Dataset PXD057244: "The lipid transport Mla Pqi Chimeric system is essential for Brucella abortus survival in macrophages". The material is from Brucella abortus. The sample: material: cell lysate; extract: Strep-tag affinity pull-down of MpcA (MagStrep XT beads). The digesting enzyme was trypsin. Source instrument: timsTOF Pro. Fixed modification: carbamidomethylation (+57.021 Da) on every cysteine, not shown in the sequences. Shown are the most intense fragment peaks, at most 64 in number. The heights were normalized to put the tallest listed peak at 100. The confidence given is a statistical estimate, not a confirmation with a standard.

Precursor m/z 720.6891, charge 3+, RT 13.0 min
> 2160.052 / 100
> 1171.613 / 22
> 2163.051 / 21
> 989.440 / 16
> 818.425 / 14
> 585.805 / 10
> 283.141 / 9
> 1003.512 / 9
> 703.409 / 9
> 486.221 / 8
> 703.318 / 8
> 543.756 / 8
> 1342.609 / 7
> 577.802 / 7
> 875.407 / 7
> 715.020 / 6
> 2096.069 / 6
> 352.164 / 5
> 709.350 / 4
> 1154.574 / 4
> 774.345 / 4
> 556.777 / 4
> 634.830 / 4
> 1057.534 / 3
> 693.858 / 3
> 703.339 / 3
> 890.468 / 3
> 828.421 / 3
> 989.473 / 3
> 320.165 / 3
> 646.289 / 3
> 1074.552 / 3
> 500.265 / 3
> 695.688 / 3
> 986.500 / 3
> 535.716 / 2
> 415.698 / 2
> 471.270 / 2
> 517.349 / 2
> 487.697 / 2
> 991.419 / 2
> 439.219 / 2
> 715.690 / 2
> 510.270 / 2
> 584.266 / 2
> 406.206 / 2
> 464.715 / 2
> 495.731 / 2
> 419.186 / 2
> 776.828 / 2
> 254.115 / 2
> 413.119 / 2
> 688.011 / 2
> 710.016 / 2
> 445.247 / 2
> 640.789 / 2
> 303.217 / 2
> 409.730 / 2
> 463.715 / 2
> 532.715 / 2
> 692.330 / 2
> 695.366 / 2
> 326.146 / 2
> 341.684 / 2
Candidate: NREVM[Oxidation]GATNPANADEGTIRK
Match probability: 99%
Mods: oxidation on M5; Elemental formula: C86H146N30O33S; Monoisotopic mass: 2159.0389 Da; Precursor error: +3.0 ppm; Share of listed intensity explained: 68%; Backbone bonds with an ion: 12 of 19
Peak annotations:
> 2160.052 / 100 (p)
> 1171.613 / 22 (y11)
> 2163.051 / 21 (n/a)
> 989.440 / 16 (b9)
> 818.425 / 14 (y7)
> 585.805 / 10 (n/a)
> 283.141 / 9 (int NPA)
> 1003.512 / 9 (y9)
> 703.409 / 9 (y6)
> 486.221 / 8 (b9-H2O^2)
> 703.318 / 8 (b6)
> 543.756 / 8 (b10^2)
> 1342.609 / 7 (b13)
> 577.802 / 7 (y11-NH3^2)
> 875.407 / 7 (b8)
> 715.020 / 6 (p-NH3^3)
> 2096.069 / 6 (n/a)
> 352.164 / 5 (b6^2)
> 709.350 / 4 (n/a)
> 1154.574 / 4 (y11-NH3)
> 774.345 / 4 (b7)
> 556.777 / 4 (n/a)
> 634.830 / 4 (n/a)
> 1057.534 / 3 (y10-NH3)
> 693.858 / 3 (y13^2)
> 703.339 / 3 (n/a)
> 890.468 / 3 (n/a)
> 828.421 / 3 (n/a)
> 989.473 / 3 (n/a)
> 320.165 / 3 (n/a)
> 646.289 / 3 (b5)
> 1074.552 / 3 (y10)
> 500.265 / 3 (n/a)
> 695.688 / 3 (n/a)
> 986.500 / 3 (y9-NH3)
> 535.716 / 2 (n/a)
> 415.698 / 2 (n/a)
> 471.270 / 2 (n/a)
> 517.349 / 2 (y4)
> 487.697 / 2 (n/a)
> 991.419 / 2 (n/a)
> 439.219 / 2 (n/a)
> 715.690 / 2 (n/a)
> 510.270 / 2 (n/a)
> 584.266 / 2 (n/a)
> 406.206 / 2 (n/a)
> 464.715 / 2 (n/a)
> 495.731 / 2 (n/a)
> 419.186 / 2 (n/a)
> 776.828 / 2 (n/a)
> 254.115 / 2 (n/a)
> 413.119 / 2 (n/a)
> 688.011 / 2 (n/a)
> 710.016 / 2 (n/a)
> 445.247 / 2 (y8^2)
> 640.789 / 2 (n/a)
> 303.217 / 2 (y2)
> 409.730 / 2 (n/a)
> 463.715 / 2 (n/a)
> 532.715 / 2 (n/a)
> 692.330 / 2 (n/a)
> 695.366 / 2 (n/a)
> 326.146 / 2 (n/a)
> 341.684 / 2 (n/a)